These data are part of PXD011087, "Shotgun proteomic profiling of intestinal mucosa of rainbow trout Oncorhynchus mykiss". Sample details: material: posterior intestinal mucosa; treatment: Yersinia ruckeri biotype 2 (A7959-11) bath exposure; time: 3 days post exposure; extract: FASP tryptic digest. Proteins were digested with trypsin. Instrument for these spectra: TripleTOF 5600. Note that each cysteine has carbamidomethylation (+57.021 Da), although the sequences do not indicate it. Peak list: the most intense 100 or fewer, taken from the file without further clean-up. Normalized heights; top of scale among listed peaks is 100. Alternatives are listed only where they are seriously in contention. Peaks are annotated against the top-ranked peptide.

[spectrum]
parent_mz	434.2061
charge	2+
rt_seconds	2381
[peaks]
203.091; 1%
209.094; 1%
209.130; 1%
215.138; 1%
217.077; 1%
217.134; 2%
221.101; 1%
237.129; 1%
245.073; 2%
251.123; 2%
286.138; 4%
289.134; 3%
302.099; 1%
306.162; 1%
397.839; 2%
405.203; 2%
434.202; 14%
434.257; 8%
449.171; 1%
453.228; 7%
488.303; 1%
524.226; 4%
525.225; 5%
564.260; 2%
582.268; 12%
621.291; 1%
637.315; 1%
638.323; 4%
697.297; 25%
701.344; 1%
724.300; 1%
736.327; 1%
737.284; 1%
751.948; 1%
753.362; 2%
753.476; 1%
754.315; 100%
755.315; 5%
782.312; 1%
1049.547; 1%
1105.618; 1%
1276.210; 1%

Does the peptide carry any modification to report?
No.

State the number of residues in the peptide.
7 residues long.

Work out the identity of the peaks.
y2 +MR: 306.16
y3 +F: 453.23
y4 +E: 582.27
y5 +D: 697.30
y6 +G: 754.32
b3 +IGD: 286.14
y2-NH3: 289.13
y4-H2O: 564.26
y6-NH3: 737.28
parent++: 434.20
GDE internal: 302.10
y6 isotope: 755.32

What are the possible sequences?
IGDEFMR
Confidence: high, 99%

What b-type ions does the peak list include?
b3.

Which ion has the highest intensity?
The ion y6 gives the peak at m/z 754.315; it corresponds to the last 6 residues (GDEFMR), charge 1+.

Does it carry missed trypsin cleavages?
Zero missed sites.